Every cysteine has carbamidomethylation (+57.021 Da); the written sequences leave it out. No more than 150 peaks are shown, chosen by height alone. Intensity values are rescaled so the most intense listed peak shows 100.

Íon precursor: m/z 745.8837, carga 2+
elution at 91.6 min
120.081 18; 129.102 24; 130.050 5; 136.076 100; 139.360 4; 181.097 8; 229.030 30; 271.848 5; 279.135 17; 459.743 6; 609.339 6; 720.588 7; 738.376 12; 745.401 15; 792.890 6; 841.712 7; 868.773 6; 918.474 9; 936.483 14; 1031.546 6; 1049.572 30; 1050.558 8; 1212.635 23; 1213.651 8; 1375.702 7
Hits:
1. KLFGYEPTIYYP, confident, 99%
Modified residues: none | Calculated mass: 1489.7493 Da | Cleavages seen: 6 of 11 | Protein: NAD(P)H-hydrate epimerase (NAXE, Q8NCW5) | Taxon: Homo sapiens
Interpreted peaks:
* 136.076 = Y immonium
* 1049.572 = b9
* 1212.635 = b10
* 120.081 = F immonium
* 279.135 = y2
* 936.483 = b8
* 738.376 = b6
* 918.474 = b8-H2O
* 1375.702 = b11
* 609.339 = b5
* 1031.546 = b9-H2O
* 459.743 = b8-H2O 2+

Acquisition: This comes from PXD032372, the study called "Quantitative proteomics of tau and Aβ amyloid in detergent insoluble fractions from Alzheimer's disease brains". The sample was sourced from Homo sapiens. The protease here was Lys-N. For these measurements the instrument was Orbitrap Eclipse and fragmentation was done by HCD.